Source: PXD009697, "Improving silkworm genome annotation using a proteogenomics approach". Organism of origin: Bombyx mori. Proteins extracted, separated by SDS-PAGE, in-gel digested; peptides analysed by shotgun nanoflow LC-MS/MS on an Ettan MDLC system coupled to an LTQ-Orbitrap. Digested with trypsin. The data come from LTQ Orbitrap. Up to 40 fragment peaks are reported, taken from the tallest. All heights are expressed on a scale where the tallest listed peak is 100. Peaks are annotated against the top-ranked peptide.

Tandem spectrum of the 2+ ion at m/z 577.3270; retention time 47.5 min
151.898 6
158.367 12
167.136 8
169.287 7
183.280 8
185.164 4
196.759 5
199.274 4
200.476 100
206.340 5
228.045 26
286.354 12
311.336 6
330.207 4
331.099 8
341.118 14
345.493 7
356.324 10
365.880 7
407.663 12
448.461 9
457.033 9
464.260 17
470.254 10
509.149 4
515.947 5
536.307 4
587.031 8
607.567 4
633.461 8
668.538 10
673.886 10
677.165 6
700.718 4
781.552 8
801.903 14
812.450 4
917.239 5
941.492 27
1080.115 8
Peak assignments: y4 at 536.31; y6 at 812.45; y7 at 941.49; a2 at 185.16
Putative peptide: IVQ[Deamidated]YIIEFK (uncertain)
Observed mass: 1152.639 Da